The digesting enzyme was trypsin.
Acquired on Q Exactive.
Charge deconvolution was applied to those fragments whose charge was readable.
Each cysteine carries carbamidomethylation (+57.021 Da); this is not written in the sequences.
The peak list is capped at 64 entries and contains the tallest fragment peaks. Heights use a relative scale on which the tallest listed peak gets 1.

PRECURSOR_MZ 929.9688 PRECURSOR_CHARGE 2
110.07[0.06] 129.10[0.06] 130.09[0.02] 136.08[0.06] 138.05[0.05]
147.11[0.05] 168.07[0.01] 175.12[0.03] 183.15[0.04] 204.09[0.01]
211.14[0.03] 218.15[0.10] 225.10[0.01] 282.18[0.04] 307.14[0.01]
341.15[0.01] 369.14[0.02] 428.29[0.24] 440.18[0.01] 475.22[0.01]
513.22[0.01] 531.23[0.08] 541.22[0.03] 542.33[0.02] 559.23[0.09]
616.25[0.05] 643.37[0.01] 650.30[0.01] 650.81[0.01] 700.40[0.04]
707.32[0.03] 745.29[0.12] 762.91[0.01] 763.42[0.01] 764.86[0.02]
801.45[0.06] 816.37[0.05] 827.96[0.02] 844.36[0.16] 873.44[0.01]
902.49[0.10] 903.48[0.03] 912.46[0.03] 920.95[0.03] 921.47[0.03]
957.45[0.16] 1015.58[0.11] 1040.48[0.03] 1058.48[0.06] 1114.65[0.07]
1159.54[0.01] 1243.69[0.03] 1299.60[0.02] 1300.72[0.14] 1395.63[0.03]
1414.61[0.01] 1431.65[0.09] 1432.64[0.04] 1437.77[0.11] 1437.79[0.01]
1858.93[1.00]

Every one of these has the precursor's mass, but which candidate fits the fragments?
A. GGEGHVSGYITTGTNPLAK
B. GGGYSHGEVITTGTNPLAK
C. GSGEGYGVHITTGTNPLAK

GGGYSHGEVITTGTNPLAK, listed as B.

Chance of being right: 0.99
Explained peaks: 110.07: H immonium; 129.10: y1-H2O; 130.09: y1-NH3; 136.08: Y immonium; 147.11: y1; 183.15: internal-PL-CO; 211.14: internal-PL; 218.15: y2; 225.10: internal-SH; 282.18: internal-PLA; 428.29: y4; 531.23: a6; 541.22: b6-H2O; 542.33: y5; 559.23: b6; 616.25: b7; 643.37: y6; 650.30: b14-H2O++; 700.40: y7; 707.32: b15-H2O++; 745.29: b8; 762.91: y15++; 764.86: b16++; 801.45: y8; 816.37: a9; 844.36: b9; 902.49: y9; 920.95: p-H2O++; 921.47: p-NH3++; 957.45: b10; 1015.58: y10; 1040.48: b11-H2O; 1058.48: b11; 1114.65: y11; 1159.54: b12; 1243.69: y12; 1299.60: b14-H2O; 1300.72: y13; 1414.61: b15-NH3; 1431.65: b15; 1437.77: y14; 1858.93: p